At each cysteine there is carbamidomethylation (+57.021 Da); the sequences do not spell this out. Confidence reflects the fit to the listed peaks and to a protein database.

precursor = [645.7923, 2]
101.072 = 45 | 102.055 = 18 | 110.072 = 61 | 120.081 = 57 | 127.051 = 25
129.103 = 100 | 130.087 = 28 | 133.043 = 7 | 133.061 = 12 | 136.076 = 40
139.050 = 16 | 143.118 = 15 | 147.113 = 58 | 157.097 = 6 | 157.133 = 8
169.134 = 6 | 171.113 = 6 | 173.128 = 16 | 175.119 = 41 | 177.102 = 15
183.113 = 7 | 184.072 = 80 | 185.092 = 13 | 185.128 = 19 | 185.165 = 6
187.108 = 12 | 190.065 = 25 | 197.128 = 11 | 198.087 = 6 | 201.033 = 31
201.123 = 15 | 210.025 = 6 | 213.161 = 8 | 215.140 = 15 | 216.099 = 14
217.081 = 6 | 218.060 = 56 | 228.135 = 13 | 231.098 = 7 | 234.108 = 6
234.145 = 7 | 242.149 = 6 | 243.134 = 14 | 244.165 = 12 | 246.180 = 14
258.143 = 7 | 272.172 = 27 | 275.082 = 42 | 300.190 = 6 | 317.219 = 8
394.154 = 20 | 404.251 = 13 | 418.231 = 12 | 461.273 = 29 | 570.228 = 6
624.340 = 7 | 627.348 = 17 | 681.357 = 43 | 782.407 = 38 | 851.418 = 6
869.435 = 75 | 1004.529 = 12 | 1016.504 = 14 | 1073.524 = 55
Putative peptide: GCGFSTGYGSAVK - secure, 99%
Modifications: only the fixed ones
Monoisotopic mass: 1289.5710 Da
Taxon: Homo sapiens
Observed mass: 1289.570 Da
Order not shown by the fragments: G1-C2
Interpreted peaks: 120.081 (immonium F); 129.103 (y1-H2O); 130.087 (y1-NH3); 133.043 (immonium C(cam)); 136.076 (immonium Y); 143.118 (int AV-CO); 147.113 (y1); 171.113 (int AV); 190.065 (a2); 198.087 (int GSA-H2O); 216.099 (int GSA); 218.060 (b2); 246.180 (y2); 258.143 (int SAV); 275.082 (b3); 300.190 (y3-NH3); 317.219 (y3); 404.251 (y4); 461.273 (y5); 624.340 (y6); 681.357 (y7); 782.407 (y8); 869.435 (y9); 1016.504 (y10); 1073.524 (y11)

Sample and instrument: The sample derives from Homo sapiens. The fragments were produced by HCD.